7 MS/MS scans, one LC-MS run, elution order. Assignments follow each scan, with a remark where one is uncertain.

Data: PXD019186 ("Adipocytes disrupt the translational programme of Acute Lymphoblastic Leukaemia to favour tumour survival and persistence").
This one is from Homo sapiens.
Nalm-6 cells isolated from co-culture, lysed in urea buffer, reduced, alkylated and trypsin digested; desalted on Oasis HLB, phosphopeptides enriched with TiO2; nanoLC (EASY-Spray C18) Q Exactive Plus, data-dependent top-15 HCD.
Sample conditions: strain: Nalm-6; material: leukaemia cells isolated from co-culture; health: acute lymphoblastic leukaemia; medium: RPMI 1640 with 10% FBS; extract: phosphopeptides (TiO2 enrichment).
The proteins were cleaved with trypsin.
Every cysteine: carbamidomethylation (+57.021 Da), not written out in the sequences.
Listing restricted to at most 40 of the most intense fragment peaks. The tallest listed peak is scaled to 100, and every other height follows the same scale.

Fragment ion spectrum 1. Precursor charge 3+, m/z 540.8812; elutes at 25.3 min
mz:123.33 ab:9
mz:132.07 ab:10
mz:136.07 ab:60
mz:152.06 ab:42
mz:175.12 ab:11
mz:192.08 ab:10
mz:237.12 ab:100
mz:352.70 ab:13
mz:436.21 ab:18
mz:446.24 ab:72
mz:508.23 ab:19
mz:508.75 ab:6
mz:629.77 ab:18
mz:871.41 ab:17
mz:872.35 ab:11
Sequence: TYS[Phospho]SSGSSGGSHPSSR (weak, 45%); alternatively TYSS[Phospho]SGSSGGSHPSSR (very weak, 30%); alternatively TYSSS[Phospho]GSSGGSHPSSR (very weak, 10%)
The site of the modification is ambiguous.
Protein: Abl interactor 2 (ABI2, Q9NYB9)
Fragment matches (first sequence):
mz:123.33 ab:9 unassigned
mz:132.07 ab:10 unassigned
mz:136.07 ab:60 unassigned
mz:152.06 ab:42 unassigned
mz:175.12 ab:11 y1
mz:192.08 ab:10 unassigned
mz:237.12 ab:100 a2
mz:352.70 ab:13 unassigned
mz:436.21 ab:18 y9 2+
mz:446.24 ab:72 y4
mz:508.23 ab:19 y11 2+
mz:508.75 ab:6 unassigned
mz:629.77 ab:18 y14-H3PO4 2+
mz:871.41 ab:17 y9
mz:872.35 ab:11 unassigned

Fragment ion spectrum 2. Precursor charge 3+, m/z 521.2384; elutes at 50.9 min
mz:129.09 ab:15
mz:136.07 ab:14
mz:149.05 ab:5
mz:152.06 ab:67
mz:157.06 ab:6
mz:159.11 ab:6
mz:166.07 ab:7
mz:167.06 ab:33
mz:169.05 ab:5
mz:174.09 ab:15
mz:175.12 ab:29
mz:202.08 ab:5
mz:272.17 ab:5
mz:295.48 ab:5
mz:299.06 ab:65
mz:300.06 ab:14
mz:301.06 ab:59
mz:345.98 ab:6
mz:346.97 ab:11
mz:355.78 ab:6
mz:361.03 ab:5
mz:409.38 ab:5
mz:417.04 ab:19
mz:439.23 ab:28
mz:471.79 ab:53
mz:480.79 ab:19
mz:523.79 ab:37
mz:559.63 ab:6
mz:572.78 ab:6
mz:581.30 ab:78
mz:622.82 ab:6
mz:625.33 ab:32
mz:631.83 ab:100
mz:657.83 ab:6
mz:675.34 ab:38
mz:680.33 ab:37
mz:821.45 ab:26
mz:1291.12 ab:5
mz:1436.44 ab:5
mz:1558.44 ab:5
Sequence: NSTDS[Phospho]RPVSVTYR (very strong, 99%)
Modified residues: phosphorylation on S5
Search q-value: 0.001
Protein: WD repeat-containing protein 20 (WDR20, Q8TBZ3)
Residues the ladder does not order: N1-S2, T3-D4, S5-R6, P7-V8, S9-V10, T11-Y12
Fragment matches:
mz:129.09 ab:15 unassigned
mz:136.07 ab:14 unassigned
mz:149.05 ab:5 unassigned
mz:152.06 ab:67 unassigned
mz:157.06 ab:6 unassigned
mz:159.11 ab:6 unassigned
mz:166.07 ab:7 unassigned
mz:167.06 ab:33 unassigned
mz:169.05 ab:5 unassigned
mz:174.09 ab:15 a2
mz:175.12 ab:29 y1
mz:202.08 ab:5 b2
mz:272.17 ab:5 unassigned
mz:295.48 ab:5 unassigned
mz:299.06 ab:65 unassigned
mz:300.06 ab:14 unassigned
mz:301.06 ab:59 unassigned
mz:345.98 ab:6 unassigned
mz:346.97 ab:11 unassigned
mz:355.78 ab:6 unassigned
mz:361.03 ab:5 unassigned
mz:409.38 ab:5 unassigned
mz:417.04 ab:19 unassigned
mz:439.23 ab:28 y3
mz:471.79 ab:53 unassigned
mz:480.79 ab:19 unassigned
mz:523.79 ab:37 y9-H3PO4 2+
mz:559.63 ab:6 unassigned
mz:572.78 ab:6 y9 2+
mz:581.30 ab:78 y10-H3PO4 2+
mz:622.82 ab:6 unassigned
mz:625.33 ab:32 y5
mz:631.83 ab:100 y11-H3PO4 2+
mz:657.83 ab:6 unassigned
mz:675.34 ab:38 y12-H3PO4 2+
mz:680.33 ab:37 unassigned
mz:821.45 ab:26 y7
mz:1291.12 ab:5 unassigned
mz:1436.44 ab:5 unassigned
mz:1558.44 ab:5 unassigned

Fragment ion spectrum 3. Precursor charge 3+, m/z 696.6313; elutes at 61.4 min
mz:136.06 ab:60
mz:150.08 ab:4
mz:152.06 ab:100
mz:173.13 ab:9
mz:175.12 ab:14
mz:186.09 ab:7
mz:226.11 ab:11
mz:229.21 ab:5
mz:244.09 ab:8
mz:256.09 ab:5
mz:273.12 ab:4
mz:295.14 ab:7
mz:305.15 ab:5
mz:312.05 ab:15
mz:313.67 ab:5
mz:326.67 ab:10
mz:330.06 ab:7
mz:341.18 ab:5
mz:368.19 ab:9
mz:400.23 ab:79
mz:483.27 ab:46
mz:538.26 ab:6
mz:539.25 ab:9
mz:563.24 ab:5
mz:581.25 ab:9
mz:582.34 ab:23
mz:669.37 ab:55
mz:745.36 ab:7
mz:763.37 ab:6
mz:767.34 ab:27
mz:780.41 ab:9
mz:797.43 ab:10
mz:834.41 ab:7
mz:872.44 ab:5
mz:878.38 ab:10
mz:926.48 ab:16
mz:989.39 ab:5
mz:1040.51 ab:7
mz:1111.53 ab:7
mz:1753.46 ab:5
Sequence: QGSITS[Phospho]PQANEQSVT[Phospho]PQR (strong, 85%); alternatively QGSIT[Phospho]SPQANEQSVT[Phospho]PQR (very weak, 10%)
The site of the modification is ambiguous.
Modified residues: phosphorylation on S6 and phosphorylation on T15
Protein: Serine/arginine repetitive matrix protein 2 (SRRM2, Q9UQ35)
Residues the ladder does not order: Q1-G2, I4-Q12, S13-V14, P16-Q17
Fragment matches (first sequence):
mz:136.06 ab:60 unassigned
mz:150.08 ab:4 unassigned
mz:152.06 ab:100 unassigned
mz:173.13 ab:9 unassigned
mz:175.12 ab:14 y1
mz:186.09 ab:7 b2
mz:226.11 ab:11 unassigned
mz:229.21 ab:5 unassigned
mz:244.09 ab:8 int NE
mz:256.09 ab:5 b3-NH3
mz:273.12 ab:4 b3
mz:295.14 ab:7 unassigned
mz:305.15 ab:5 unassigned
mz:312.05 ab:15 unassigned
mz:313.67 ab:5 unassigned
mz:326.67 ab:10 unassigned
mz:330.06 ab:7 unassigned
mz:341.18 ab:5 unassigned
mz:368.19 ab:9 b4-H2O
mz:400.23 ab:79 y3
mz:483.27 ab:46 y4-H3PO4
mz:538.26 ab:6 unassigned
mz:539.25 ab:9 unassigned
mz:563.24 ab:5 unassigned
mz:581.25 ab:9 y4
mz:582.34 ab:23 y5-H3PO4
mz:669.37 ab:55 y6-H3PO4
mz:745.36 ab:7 unassigned
mz:763.37 ab:6 unassigned
mz:767.34 ab:27 y6
mz:780.41 ab:9 unassigned
mz:797.43 ab:10 y7-H3PO4
mz:834.41 ab:7 unassigned
mz:872.44 ab:5 unassigned
mz:878.38 ab:10 y7-NH3
mz:926.48 ab:16 unassigned
mz:989.39 ab:5 unassigned
mz:1040.51 ab:7 y9-H3PO4
mz:1111.53 ab:7 unassigned
mz:1753.46 ab:5 unassigned

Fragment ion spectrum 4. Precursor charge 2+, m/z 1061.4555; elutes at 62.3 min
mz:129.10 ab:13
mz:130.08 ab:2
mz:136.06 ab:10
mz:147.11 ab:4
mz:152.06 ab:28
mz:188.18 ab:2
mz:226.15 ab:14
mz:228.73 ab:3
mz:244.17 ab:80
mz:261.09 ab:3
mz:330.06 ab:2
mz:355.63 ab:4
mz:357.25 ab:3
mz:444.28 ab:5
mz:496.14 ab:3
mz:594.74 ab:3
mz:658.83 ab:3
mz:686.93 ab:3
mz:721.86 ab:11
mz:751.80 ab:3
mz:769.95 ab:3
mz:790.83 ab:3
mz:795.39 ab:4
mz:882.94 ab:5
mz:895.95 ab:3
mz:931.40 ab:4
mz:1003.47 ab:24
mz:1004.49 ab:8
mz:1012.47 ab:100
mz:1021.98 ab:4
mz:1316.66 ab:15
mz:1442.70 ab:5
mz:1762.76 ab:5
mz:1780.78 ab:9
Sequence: MESSFGS[Phospho]PSKQESSESLPK (very strong, 99%)
Modified residues: phosphorylation on S7
Protein: Activating transcription factor 7-interacting protein 1 (ATF7IP, Q6VMQ6)
Residues the ladder does not order: M1-E2, S3-S7, P8-K10, Q11-E15
Fragment matches:
mz:129.10 ab:13 y1-H2O
mz:130.08 ab:2 y1-NH3
mz:136.06 ab:10 unassigned
mz:147.11 ab:4 y1
mz:152.06 ab:28 unassigned
mz:188.18 ab:2 unassigned
mz:226.15 ab:14 y2-H2O
mz:228.73 ab:3 unassigned
mz:244.17 ab:80 y2
mz:261.09 ab:3 b2
mz:330.06 ab:2 unassigned
mz:355.63 ab:4 unassigned
mz:357.25 ab:3 y3
mz:444.28 ab:5 y4
mz:496.14 ab:3 unassigned
mz:594.74 ab:3 unassigned
mz:658.83 ab:3 y12 2+
mz:686.93 ab:3 unassigned
mz:721.86 ab:11 y14-H3PO4 2+
mz:751.80 ab:3 unassigned
mz:769.95 ab:3 unassigned
mz:790.83 ab:3 b15-H3PO4 2+
mz:795.39 ab:4 y15-H3PO4 2+
mz:882.94 ab:5 unassigned
mz:895.95 ab:3 unassigned
mz:931.40 ab:4 y17 2+
mz:1003.47 ab:24 unassigned
mz:1004.49 ab:8 y9
mz:1012.47 ab:100 p-H3PO4 2+
mz:1021.98 ab:4 unassigned
mz:1316.66 ab:15 y12
mz:1442.70 ab:5 y14-H3PO4
mz:1762.76 ab:5 unassigned
mz:1780.78 ab:9 b17-H3PO4

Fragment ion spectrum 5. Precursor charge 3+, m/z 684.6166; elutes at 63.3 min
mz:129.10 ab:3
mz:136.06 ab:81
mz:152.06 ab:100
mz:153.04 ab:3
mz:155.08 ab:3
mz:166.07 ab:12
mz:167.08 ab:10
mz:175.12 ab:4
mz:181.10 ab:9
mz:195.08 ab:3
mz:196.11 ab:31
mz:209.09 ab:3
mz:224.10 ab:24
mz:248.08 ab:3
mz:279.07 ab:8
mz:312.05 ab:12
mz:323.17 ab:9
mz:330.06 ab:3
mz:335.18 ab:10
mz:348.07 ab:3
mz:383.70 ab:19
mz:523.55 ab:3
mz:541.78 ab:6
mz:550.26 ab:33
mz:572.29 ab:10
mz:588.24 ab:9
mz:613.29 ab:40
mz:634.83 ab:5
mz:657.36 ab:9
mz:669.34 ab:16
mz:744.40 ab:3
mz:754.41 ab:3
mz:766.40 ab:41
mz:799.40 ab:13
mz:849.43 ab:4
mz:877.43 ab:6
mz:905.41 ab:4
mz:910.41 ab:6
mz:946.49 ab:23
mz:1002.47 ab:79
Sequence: YS[Phospho]PSNGPPQPT[Phospho]PPPHYR (moderate, 75%); alternatively YSPS[Phospho]NGPPQPT[Phospho]PPPHYR (very weak, 10%)
The site of the modification is ambiguous.
Protein: Protein CBFA2T3 (CBFA2T3, O75081)
Fragment matches (first sequence):
mz:129.10 ab:3 unassigned
mz:136.06 ab:81 unassigned
mz:152.06 ab:100 unassigned
mz:153.04 ab:3 unassigned
mz:155.08 ab:3 unassigned
mz:166.07 ab:12 unassigned
mz:167.08 ab:10 unassigned
mz:175.12 ab:4 y1
mz:181.10 ab:9 unassigned
mz:195.08 ab:3 unassigned
mz:196.11 ab:31 unassigned
mz:209.09 ab:3 unassigned
mz:224.10 ab:24 unassigned
mz:248.08 ab:3 unassigned
mz:279.07 ab:8 unassigned
mz:312.05 ab:12 unassigned
mz:323.17 ab:9 int PPQ
mz:330.06 ab:3 unassigned
mz:335.18 ab:10 y5 2+
mz:348.07 ab:3 unassigned
mz:383.70 ab:19 y6 2+
mz:523.55 ab:3 unassigned
mz:541.78 ab:6 unassigned
mz:550.26 ab:33 int PSNGPP
mz:572.29 ab:10 y4
mz:588.24 ab:9 b6-H3PO4
mz:613.29 ab:40 unassigned
mz:634.83 ab:5 y11-H3PO4 2+
mz:657.36 ab:9 unassigned
mz:669.34 ab:16 y5
mz:744.40 ab:3 unassigned
mz:754.41 ab:3 unassigned
mz:766.40 ab:41 y6
mz:799.40 ab:13 unassigned
mz:849.43 ab:4 y7-H3PO4
mz:877.43 ab:6 unassigned
mz:905.41 ab:4 unassigned
mz:910.41 ab:6 b9-H3PO4
mz:946.49 ab:23 y8-H3PO4
mz:1002.47 ab:79 unassigned

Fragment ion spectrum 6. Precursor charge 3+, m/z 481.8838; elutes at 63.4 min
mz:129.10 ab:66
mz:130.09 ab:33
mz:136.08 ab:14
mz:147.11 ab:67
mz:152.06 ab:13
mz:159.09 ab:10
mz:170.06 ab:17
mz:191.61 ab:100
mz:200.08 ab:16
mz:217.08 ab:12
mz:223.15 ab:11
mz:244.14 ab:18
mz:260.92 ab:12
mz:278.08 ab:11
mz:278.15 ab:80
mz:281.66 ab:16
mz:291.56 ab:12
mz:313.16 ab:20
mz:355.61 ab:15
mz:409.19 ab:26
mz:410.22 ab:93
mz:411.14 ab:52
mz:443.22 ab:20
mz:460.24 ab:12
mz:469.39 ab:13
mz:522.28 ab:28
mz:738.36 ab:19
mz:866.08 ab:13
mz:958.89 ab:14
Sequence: SRS[Phospho]PPTSELMMK (strong, 95%)
Modified residues: phosphorylation on S3
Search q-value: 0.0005
Protein: Centrosomal P4.1-associated protein (CPAP, Q9HC77)
Residues the ladder does not order: S1-R2, P4-T6, S7-E8
Fragment matches:
mz:129.10 ab:66 y1-H2O
mz:130.09 ab:33 y1-NH3
mz:136.08 ab:14 unassigned
mz:147.11 ab:67 y1
mz:152.06 ab:13 unassigned
mz:159.09 ab:10 unassigned
mz:170.06 ab:17 unassigned
mz:191.61 ab:100 unassigned
mz:200.08 ab:16 unassigned
mz:217.08 ab:12 int SE
mz:223.15 ab:11 unassigned
mz:244.14 ab:18 b2
mz:260.92 ab:12 unassigned
mz:278.08 ab:11 unassigned
mz:278.15 ab:80 y2
mz:281.66 ab:16 unassigned
mz:291.56 ab:12 unassigned
mz:313.16 ab:20 b3-H3PO4
mz:355.61 ab:15 unassigned
mz:409.19 ab:26 y3
mz:410.22 ab:93 b4-H3PO4
mz:411.14 ab:52 b3
mz:443.22 ab:20 unassigned
mz:460.24 ab:12 unassigned
mz:469.39 ab:13 unassigned
mz:522.28 ab:28 y4
mz:738.36 ab:19 y6
mz:866.08 ab:13 unassigned
mz:958.89 ab:14 unassigned

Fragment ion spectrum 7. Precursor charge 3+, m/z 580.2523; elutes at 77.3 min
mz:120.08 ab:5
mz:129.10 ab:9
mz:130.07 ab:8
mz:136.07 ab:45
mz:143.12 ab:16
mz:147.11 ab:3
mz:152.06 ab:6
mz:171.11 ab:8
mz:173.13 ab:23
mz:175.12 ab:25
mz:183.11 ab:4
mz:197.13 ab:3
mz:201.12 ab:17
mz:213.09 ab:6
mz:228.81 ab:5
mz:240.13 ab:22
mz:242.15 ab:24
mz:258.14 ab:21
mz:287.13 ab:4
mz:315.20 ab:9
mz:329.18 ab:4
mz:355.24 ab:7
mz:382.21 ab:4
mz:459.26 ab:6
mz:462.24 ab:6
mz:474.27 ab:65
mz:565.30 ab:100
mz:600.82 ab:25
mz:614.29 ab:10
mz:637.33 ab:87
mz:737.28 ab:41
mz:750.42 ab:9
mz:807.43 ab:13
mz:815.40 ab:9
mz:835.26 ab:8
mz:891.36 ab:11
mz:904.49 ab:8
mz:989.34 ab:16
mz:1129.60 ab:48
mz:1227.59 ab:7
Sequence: [Acetyl]-SESGHS[Phospho]QPGLYGIER (weak, 50%); alternatively [Acetyl]-SES[Phospho]GHSQPGLYGIER (very weak, 25%); alternatively [Acetyl]-S[Phospho]ESGHSQPGLYGIER (very weak, 15%)
The site of the modification is ambiguous.
Protein: Nonsense-mediated mRNA decay factor SMG9 (SMG9, Q9H0W8)
Fragment matches (first sequence):
mz:120.08 ab:5 unassigned
mz:129.10 ab:9 unassigned
mz:130.07 ab:8 unassigned
mz:136.07 ab:45 imm(Y)
mz:143.12 ab:16 int GL-CO
mz:147.11 ab:3 unassigned
mz:152.06 ab:6 unassigned
mz:171.11 ab:8 int GL
mz:173.13 ab:23 unassigned
mz:175.12 ab:25 y1
mz:183.11 ab:4 unassigned
mz:197.13 ab:3 unassigned
mz:201.12 ab:17 unassigned
mz:213.09 ab:6 unassigned
mz:228.81 ab:5 unassigned
mz:240.13 ab:22 unassigned
mz:242.15 ab:24 unassigned
mz:258.14 ab:21 unassigned
mz:287.13 ab:4 y2-NH3
mz:315.20 ab:9 unassigned
mz:329.18 ab:4 unassigned
mz:355.24 ab:7 unassigned
mz:382.21 ab:4 unassigned
mz:459.26 ab:6 unassigned
mz:462.24 ab:6 unassigned
mz:474.27 ab:65 y4
mz:565.30 ab:100 unassigned
mz:600.82 ab:25 unassigned
mz:614.29 ab:10 unassigned
mz:637.33 ab:87 y5
mz:737.28 ab:41 b7-H3PO4
mz:750.42 ab:9 y6
mz:807.43 ab:13 y7
mz:815.40 ab:9 unassigned
mz:835.26 ab:8 b7
mz:891.36 ab:11 b9-H3PO4
mz:904.49 ab:8 y8
mz:989.34 ab:16 b9
mz:1129.60 ab:48 unassigned
mz:1227.59 ab:7 unassigned